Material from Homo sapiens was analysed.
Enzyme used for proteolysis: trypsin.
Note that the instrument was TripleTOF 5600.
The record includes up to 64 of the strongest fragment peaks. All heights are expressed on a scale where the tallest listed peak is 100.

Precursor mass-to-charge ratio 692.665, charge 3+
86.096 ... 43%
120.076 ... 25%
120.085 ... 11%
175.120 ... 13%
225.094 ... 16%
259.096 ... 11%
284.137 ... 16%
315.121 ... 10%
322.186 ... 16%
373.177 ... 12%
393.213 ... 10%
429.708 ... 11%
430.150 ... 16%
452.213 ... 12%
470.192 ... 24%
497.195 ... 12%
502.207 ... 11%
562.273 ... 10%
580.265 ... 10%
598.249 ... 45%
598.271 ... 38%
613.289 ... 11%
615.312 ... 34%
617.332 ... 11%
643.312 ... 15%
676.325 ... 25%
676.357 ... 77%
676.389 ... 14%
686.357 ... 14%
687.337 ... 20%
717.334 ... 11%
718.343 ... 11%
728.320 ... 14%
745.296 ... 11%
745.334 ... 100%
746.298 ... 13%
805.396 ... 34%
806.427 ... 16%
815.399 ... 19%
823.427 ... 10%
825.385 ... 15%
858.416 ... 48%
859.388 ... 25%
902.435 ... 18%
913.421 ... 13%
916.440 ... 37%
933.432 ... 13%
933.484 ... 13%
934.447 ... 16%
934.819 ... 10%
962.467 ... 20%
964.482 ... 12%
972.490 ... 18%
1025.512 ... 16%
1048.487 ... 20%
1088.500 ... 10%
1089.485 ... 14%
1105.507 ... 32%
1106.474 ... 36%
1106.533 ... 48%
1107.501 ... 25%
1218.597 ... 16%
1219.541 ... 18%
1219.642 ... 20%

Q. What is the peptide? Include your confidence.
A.
1. SHSSAQFLIGDQEPWAFR: 0.99

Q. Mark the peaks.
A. imm L/I 86.096, y1 175.120, b2 225.094, a3 284.137, y2 322.186, b8(2+) 429.708, b5 470.192, y4-NH3 562.273, b6 598.249, y5 676.357, a7 717.334, b7 745.334, y6 805.396, b8 858.416, y7-NH3 916.440, y8 1048.487, y9-NH3 1088.500, y9 1105.507, y10 1218.597